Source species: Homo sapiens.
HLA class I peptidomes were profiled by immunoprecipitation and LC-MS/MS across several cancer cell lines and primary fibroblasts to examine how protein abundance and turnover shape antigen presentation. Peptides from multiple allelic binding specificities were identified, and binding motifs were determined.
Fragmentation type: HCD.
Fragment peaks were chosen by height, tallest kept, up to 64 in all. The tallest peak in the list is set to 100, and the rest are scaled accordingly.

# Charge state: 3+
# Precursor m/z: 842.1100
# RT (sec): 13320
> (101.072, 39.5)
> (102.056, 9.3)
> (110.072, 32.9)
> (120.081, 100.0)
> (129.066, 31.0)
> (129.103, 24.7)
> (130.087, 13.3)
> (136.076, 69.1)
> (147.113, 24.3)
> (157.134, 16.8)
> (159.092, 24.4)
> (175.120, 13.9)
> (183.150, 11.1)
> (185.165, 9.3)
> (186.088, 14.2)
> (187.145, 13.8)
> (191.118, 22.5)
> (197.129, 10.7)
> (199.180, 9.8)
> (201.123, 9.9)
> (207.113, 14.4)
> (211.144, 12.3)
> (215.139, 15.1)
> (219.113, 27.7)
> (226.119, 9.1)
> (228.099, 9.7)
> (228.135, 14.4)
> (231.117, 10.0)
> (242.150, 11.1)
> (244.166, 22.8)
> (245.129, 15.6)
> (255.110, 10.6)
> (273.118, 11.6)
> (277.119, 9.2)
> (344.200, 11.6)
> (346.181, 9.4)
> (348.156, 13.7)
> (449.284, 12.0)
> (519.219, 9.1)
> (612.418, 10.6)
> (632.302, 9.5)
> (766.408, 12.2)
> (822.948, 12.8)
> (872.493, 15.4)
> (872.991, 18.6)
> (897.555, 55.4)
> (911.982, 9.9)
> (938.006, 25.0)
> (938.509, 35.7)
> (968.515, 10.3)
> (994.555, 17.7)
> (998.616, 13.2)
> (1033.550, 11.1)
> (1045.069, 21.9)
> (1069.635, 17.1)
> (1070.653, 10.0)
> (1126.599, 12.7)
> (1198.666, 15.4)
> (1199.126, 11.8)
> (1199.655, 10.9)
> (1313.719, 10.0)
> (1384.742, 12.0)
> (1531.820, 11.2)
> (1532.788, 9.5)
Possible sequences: {"GAGSYTIMVLFADQ(+0.98)ATPTSPIRVK": "very strong, 99%"}
Modified residues: deamidation on Q14 | Formula: C113H182N28O35S | Theoretical neutral mass: 2523.3043 Da | Precursor mass error: +1.5 ppm | Species: Homo sapiens | Order taken from the database: G1-A2, P17-S19, P20-V23
Annotated peaks: 120.08: imm(F) | 136.08: imm(Y) | 897.56: y8 | 101.07: a2 | 938.51: y17²⁺ 13C | 129.07: b2 | 219.11: int. FA | 938.01: y17²⁺ | 129.10: y1-H2O | 147.11: y1 | 191.12: int. FA-CO | 1045.07: y19²⁺ | 872.99: y16²⁺ 13C | 994.56: y18²⁺ | 1069.64: y10 | 1198.67: y11 | 872.49: y16²⁺ | 215.14: int. TI | 186.09: b3 | 187.15: int. TI-CO | 130.09: y1-NH3 | 998.62: y9 | 822.95: y15²⁺ | 1126.60: y20²⁺ | 211.14: int. PI | 766.41: y14²⁺ | 1384.74: y13 | 449.28: y8²⁺ | 344.20: int. IMV | 273.12: b4 | 1531.82: y14 | 183.15: int. PI-CO | 197.13: int. TI-H2O | 255.11: b4-H2O | 612.42: y5 | 1313.72: y12 | 231.12: int. MV | 632.30: b7-H2O | 346.18: int. TIM | 519.22: b6-H2O